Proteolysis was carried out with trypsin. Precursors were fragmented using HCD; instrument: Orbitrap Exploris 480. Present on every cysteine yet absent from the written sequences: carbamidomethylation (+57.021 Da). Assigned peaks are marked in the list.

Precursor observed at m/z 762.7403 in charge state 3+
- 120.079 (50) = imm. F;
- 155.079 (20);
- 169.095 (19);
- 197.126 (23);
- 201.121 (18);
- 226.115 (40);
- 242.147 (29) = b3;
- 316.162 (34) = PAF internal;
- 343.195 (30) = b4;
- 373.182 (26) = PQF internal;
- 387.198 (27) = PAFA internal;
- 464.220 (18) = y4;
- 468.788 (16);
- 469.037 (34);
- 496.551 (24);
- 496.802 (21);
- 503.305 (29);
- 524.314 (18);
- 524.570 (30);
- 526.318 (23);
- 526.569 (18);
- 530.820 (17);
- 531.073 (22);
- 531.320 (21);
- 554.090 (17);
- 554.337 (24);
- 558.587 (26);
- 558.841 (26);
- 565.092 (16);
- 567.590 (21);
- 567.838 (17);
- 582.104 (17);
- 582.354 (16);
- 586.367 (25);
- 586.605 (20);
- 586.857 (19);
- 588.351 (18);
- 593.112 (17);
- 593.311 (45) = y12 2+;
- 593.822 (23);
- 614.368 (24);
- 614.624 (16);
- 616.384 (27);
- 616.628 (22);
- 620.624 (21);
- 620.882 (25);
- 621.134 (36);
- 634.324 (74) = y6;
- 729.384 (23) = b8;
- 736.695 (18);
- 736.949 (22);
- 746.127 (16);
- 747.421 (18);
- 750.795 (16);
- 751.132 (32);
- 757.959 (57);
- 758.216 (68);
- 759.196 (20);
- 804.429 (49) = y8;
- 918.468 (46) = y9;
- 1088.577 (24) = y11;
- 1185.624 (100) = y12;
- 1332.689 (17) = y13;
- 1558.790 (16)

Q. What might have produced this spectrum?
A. AAVTPAFAPQFPGLNGLGISMAR (prob. 0.99)

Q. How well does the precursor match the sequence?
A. Taking 762.7403 as the calculated m/z, the error equals 0.0 ppm.

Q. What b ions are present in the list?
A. b3, b4 and b8.